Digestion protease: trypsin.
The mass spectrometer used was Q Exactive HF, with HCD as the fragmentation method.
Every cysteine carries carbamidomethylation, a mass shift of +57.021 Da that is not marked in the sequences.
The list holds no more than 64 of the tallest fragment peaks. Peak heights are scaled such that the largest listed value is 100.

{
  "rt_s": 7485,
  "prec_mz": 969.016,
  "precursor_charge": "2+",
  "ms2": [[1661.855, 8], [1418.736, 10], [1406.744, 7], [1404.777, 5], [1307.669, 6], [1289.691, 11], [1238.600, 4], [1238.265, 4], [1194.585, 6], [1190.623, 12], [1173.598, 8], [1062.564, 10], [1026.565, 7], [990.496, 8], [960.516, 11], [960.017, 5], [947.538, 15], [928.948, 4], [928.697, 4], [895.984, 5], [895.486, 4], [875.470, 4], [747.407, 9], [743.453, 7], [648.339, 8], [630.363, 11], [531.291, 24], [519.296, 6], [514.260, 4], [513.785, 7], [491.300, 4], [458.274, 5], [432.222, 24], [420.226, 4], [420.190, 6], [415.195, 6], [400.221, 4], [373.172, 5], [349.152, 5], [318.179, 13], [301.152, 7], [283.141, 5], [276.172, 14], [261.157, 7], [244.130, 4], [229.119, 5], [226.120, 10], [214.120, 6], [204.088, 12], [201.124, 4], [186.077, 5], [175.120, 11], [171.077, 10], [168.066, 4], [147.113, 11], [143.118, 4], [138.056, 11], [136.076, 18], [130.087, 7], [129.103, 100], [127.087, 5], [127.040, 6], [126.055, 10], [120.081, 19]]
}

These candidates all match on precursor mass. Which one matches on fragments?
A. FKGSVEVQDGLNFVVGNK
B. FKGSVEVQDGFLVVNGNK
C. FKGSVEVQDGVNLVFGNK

FKGSVEVQDGFLVVNGNK, candidate B.

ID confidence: 0.99
Annotated peaks: 120.081 [imm(F)]; 129.103 [y1-H2O]; 130.087 [y1-NH3]; 147.113 [y1]; 201.124 [VE-CO internal]; 214.120 [VN internal]; 229.119 [VE internal]; 244.130 [y2-NH3]; 261.157 [y2]; 276.172 [b2]; 301.152 [y3-NH3]; 318.179 [y3]; 373.172 [GSVE internal]; 415.195 [y4-NH3]; 420.226 [b4]; 432.222 [y4]; 491.300 [a5]; 514.260 [y5-NH3]; 519.296 [b5]; 531.291 [y5]; 630.363 [y6]; 648.339 [b6]; 747.407 [b7]; 875.470 [b8]; 895.486 [y17^2]; 895.984 [y17^2+i]; 947.538 [y9]; 960.017 [precursor-H2O^2]; 960.516 [precursor-H2O^2+i]; 990.496 [b9]; 1062.564 [y10]; 1173.598 [y11-NH3]; 1190.623 [y11]; 1194.585 [b11]; 1289.691 [y12]; 1307.669 [b12]; 1406.744 [b13]; 1418.736 [y13]; 1661.855 [y16]